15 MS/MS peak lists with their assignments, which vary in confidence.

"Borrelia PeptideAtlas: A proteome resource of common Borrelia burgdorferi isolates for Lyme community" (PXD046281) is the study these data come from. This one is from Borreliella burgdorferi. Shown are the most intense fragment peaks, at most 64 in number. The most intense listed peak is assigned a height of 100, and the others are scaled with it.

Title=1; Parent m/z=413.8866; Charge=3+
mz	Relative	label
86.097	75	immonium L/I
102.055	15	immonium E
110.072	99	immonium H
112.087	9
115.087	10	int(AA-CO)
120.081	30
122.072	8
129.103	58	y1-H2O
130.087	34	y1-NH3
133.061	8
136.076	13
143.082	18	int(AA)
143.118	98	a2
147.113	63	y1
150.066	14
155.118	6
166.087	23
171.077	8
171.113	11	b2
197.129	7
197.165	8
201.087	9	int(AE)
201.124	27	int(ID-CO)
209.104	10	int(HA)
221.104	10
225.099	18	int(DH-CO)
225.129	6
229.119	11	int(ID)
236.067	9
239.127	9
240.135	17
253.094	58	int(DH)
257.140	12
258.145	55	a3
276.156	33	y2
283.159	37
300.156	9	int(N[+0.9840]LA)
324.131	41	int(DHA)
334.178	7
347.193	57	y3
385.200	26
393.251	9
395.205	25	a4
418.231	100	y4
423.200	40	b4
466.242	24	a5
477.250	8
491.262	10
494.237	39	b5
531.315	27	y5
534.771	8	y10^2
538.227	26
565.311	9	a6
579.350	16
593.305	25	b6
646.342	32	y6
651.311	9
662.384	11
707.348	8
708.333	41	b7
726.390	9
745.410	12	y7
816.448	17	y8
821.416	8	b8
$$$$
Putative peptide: GIDHAVN[+0.9840]LAAEK selected as M+1
Confidence: high, 99%

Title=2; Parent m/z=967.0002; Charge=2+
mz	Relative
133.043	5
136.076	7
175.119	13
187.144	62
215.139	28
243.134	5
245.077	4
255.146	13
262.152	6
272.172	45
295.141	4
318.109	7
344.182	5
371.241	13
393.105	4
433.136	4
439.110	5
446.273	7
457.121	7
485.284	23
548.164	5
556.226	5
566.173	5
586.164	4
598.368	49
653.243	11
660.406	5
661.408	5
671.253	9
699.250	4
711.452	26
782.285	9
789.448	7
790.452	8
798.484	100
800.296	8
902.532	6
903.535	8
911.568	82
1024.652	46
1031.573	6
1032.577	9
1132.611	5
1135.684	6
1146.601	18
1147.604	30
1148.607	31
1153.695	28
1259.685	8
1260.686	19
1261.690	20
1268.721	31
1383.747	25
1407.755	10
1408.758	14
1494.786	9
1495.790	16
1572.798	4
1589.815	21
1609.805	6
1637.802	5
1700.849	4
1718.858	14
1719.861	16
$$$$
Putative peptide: no reliable match

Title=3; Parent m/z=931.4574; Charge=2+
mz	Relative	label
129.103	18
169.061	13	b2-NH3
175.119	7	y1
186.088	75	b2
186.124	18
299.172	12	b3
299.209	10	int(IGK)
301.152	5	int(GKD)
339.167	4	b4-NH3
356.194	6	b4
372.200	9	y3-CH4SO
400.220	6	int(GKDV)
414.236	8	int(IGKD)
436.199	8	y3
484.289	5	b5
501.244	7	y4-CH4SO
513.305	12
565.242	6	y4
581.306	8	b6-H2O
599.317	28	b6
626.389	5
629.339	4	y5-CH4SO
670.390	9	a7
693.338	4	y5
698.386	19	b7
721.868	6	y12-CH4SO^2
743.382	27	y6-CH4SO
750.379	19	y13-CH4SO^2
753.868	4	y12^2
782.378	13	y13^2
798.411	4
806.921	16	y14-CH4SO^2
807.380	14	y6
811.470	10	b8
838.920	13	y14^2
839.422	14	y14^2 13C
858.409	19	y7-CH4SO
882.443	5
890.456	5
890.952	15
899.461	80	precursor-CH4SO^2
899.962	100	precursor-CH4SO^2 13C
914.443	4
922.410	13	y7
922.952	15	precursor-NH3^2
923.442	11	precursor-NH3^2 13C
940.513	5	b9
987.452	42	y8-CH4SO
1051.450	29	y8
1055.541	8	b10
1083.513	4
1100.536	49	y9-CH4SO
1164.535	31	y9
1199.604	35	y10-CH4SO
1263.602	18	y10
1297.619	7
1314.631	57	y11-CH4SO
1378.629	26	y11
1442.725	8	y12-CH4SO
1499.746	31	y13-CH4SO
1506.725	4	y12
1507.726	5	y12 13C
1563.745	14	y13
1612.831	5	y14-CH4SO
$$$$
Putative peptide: GQIGKDVIEDNKENM[+15.9949]R
Confidence: high, 99%

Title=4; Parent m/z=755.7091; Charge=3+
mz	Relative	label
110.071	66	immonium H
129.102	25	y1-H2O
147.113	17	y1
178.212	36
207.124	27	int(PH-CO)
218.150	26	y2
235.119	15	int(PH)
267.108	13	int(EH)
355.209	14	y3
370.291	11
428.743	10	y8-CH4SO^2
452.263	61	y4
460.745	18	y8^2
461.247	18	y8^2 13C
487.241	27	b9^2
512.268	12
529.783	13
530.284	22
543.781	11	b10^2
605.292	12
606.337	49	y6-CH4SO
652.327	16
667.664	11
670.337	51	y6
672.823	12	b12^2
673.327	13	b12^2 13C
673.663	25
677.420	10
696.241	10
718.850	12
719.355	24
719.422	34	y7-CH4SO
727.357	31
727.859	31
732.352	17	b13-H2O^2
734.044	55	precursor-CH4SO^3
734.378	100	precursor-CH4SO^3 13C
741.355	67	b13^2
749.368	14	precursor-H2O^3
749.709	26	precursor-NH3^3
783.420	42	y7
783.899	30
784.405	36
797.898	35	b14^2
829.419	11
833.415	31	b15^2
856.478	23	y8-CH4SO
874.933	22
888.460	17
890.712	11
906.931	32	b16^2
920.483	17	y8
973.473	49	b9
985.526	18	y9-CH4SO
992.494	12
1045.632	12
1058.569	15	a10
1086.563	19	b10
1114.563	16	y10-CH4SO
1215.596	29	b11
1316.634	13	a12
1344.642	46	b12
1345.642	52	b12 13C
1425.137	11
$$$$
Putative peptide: KREETNGTGIEEHIAM[+15.9949]PHAK selected as M+1
Confidence: high, 99%

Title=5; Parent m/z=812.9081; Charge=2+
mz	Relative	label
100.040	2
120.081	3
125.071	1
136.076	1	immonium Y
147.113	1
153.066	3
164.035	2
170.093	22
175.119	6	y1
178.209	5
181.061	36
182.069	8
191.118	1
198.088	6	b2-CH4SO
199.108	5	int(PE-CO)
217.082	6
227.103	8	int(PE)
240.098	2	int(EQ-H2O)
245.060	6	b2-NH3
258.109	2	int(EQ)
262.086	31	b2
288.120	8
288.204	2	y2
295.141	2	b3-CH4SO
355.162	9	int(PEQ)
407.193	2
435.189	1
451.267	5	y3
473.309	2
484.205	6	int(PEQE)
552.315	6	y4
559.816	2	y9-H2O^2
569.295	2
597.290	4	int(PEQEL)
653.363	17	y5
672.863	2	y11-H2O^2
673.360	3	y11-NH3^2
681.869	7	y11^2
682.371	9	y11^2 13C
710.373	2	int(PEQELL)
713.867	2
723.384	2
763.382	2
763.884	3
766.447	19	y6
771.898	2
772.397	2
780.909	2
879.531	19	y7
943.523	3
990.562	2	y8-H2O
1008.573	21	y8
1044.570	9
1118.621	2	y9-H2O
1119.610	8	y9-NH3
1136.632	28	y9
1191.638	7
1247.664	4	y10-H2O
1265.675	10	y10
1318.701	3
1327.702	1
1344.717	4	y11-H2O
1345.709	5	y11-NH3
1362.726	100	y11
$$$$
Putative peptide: NM[+15.9949]PEQELLTTYLR selected as M+1
Confidence: high, 99%

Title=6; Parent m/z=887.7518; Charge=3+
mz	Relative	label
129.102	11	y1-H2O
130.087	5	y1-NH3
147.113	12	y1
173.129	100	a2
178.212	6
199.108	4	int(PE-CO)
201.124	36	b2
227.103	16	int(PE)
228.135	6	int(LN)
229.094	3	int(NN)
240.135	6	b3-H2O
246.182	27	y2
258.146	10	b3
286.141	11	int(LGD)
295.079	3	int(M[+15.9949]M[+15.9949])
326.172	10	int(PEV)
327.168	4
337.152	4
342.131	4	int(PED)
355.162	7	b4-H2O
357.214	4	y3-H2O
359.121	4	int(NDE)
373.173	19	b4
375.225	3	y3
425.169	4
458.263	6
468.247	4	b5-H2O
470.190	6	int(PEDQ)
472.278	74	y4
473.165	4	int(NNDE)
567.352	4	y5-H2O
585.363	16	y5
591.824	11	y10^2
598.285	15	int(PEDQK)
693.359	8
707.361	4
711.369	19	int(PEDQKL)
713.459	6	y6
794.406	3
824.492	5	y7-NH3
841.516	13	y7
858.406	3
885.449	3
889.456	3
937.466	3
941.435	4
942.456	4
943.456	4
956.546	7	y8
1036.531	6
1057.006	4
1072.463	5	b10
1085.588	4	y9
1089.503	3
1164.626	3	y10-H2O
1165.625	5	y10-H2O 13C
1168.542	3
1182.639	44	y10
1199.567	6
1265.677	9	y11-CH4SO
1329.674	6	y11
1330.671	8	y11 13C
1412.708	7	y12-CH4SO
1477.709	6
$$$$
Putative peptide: SLGDLNNDENLM[+15.9949]M[+15.9949]PEDQKLPEVK
Confidence: high, 99%

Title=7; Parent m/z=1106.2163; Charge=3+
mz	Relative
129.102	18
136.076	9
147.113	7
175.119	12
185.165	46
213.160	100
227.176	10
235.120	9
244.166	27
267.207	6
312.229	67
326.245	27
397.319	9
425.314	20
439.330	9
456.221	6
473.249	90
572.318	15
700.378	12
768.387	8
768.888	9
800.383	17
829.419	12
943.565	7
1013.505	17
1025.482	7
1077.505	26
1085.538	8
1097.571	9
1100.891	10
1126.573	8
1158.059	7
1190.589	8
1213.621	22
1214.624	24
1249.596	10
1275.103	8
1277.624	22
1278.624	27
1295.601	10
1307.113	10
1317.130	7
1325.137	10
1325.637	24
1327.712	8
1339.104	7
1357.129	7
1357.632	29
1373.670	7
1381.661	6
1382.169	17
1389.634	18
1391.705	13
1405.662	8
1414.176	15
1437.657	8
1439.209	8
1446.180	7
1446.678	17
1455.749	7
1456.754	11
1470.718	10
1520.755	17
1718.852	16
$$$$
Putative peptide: no confident match

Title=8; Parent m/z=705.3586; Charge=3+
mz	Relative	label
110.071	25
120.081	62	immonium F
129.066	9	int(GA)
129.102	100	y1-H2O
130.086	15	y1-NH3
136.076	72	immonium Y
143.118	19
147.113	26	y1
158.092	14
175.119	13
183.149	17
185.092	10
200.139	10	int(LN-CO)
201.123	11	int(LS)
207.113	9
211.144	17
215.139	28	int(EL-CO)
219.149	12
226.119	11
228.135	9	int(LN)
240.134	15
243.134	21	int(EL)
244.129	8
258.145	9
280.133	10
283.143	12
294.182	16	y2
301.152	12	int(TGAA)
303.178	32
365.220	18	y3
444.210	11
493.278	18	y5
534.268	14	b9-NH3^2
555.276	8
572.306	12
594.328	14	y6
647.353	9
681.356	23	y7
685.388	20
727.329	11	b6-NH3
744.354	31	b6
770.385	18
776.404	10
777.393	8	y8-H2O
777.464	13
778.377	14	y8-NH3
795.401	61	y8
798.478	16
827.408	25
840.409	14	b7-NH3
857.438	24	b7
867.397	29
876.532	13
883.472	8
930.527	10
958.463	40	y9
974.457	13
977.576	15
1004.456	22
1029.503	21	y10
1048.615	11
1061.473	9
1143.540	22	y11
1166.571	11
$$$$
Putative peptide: [+42.0106]-EKLSN[+0.9840]ELLNAYNSTGAAFK selected as M+1
Confidence: high, 98%

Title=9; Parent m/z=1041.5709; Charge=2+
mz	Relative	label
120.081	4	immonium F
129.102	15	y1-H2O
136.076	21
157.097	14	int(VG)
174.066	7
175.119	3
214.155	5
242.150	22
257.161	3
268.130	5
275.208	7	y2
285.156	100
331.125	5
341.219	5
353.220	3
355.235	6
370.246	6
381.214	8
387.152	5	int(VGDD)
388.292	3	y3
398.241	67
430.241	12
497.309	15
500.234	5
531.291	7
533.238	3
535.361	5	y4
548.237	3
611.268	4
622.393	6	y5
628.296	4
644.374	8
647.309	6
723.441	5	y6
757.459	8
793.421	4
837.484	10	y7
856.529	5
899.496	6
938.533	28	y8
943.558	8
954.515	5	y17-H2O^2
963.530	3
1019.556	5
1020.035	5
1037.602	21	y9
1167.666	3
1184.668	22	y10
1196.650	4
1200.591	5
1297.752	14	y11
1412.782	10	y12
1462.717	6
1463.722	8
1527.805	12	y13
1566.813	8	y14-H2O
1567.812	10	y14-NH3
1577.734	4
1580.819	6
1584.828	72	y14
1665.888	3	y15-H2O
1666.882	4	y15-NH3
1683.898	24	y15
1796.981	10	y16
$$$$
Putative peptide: [+42.0106]-IQ[+0.9840]LVGDDLFVTNTSFLKK selected as M+1
Confidence: fairly high, 90%

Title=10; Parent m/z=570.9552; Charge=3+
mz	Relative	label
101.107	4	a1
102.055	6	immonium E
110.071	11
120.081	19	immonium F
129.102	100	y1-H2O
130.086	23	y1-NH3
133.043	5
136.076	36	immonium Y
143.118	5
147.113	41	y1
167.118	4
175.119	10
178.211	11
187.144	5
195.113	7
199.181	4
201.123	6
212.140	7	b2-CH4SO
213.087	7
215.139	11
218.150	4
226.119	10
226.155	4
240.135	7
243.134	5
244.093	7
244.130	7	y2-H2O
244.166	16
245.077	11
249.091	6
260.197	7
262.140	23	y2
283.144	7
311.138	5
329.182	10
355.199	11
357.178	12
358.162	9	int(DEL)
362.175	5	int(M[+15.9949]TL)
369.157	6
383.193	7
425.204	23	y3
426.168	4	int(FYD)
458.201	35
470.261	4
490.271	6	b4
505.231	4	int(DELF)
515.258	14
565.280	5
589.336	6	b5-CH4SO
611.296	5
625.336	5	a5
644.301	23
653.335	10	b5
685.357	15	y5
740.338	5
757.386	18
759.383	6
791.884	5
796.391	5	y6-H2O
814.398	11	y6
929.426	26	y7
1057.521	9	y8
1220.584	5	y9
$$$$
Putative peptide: KM[+15.9949]TLYKDELFYDK selected as M+1
Confidence: high, 99%

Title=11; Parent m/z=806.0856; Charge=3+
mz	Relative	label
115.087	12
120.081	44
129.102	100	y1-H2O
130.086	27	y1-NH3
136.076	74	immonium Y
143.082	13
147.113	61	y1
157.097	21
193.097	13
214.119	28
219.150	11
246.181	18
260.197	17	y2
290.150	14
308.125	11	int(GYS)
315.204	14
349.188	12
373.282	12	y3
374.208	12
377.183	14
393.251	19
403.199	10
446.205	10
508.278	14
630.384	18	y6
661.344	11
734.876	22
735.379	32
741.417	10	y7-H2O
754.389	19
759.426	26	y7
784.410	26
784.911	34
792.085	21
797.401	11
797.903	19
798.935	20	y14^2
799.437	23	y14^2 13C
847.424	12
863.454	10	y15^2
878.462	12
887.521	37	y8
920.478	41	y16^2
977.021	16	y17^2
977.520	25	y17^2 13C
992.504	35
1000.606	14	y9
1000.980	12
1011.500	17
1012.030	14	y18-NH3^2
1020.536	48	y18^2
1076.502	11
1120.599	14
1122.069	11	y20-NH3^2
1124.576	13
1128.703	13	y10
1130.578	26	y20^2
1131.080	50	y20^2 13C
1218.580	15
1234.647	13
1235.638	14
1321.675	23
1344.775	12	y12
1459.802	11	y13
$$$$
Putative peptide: [+42.0106]-LGYSINEHDTDKIKEAGELLK selected as M+1
Confidence: high, 99%

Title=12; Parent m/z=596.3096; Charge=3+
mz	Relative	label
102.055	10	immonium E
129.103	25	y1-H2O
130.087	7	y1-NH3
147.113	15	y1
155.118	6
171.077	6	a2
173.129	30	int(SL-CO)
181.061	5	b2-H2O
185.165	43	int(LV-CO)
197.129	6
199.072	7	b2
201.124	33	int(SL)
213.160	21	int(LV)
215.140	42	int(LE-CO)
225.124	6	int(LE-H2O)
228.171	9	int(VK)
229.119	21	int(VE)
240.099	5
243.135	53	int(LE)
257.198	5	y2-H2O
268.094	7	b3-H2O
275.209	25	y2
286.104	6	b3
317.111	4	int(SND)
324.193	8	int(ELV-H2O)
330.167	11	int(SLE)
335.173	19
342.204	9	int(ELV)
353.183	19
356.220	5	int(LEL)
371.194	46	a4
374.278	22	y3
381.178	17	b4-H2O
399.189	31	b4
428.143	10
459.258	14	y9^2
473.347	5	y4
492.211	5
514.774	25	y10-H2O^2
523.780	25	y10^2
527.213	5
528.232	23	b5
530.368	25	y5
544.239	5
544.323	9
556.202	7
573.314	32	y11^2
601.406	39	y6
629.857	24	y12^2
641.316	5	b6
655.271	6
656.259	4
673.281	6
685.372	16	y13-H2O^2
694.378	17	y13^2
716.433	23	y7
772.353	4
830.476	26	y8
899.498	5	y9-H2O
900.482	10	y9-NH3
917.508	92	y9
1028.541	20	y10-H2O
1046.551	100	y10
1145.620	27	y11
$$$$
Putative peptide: [-18.0106]-ESSLELVESNDAGVVKK selected as M+1
Confidence: fairly high, 90%

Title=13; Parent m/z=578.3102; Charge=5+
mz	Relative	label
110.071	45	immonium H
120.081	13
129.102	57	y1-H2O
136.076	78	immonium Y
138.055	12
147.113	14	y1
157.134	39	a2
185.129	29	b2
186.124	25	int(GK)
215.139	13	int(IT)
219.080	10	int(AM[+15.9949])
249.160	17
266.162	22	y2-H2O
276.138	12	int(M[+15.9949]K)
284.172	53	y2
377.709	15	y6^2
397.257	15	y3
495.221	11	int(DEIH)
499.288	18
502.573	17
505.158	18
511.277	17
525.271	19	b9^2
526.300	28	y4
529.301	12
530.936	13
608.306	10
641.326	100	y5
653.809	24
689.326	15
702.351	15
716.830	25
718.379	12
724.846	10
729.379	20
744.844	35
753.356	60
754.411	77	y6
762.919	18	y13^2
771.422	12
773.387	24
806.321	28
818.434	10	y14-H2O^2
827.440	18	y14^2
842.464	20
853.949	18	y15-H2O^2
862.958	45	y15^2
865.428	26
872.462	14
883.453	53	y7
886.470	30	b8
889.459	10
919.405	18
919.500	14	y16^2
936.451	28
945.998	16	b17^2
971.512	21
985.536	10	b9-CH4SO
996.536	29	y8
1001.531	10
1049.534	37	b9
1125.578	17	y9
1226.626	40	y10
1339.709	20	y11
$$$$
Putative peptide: IAM[+15.9949]KPLSEYLAEGKITELELDEIHK selected as M+1
Confidence: high, 99%

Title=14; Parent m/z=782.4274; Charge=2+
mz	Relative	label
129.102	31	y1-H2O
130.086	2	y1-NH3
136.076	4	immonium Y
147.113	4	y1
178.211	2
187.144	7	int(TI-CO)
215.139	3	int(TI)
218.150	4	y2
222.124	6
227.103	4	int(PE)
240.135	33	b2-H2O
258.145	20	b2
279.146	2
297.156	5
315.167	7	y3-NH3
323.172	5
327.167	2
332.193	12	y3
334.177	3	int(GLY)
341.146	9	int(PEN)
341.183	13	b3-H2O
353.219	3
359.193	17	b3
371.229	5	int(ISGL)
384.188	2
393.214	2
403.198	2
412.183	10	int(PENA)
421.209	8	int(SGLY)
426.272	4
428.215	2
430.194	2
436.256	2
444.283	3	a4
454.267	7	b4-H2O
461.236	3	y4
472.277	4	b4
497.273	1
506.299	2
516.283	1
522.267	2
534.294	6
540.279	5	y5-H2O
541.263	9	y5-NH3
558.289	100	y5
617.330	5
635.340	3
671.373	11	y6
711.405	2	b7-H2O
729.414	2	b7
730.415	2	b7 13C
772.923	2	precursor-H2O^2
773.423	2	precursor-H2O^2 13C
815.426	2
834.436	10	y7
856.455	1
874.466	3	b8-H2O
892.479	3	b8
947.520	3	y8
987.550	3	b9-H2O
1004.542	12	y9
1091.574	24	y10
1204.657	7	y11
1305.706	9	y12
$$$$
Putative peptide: [+42.0106]-SKTISGLYIPENAK selected as M+1
Confidence: high, 99%

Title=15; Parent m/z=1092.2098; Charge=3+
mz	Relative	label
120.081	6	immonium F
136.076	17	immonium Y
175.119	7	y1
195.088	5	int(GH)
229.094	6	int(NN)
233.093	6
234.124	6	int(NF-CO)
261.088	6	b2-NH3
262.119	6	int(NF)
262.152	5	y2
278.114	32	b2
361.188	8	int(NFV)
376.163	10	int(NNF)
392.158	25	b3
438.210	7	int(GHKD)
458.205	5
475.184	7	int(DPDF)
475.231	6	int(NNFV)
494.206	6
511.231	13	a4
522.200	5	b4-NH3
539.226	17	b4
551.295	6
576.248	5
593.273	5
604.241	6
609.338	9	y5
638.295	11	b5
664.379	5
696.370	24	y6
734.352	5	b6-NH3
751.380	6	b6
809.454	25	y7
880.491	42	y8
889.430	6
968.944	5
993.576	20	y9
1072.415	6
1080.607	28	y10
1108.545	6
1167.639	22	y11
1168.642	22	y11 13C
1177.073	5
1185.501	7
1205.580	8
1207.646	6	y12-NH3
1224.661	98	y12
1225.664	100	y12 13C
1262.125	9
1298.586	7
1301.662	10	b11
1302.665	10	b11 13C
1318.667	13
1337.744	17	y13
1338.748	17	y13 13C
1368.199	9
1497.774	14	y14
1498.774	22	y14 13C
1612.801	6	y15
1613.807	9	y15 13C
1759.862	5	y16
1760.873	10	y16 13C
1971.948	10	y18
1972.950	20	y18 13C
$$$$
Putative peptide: YNNFVIIGHKDPDFDC[+57.0215]IGSSLALSSFLSR selected as M+2
Confidence: high, 99%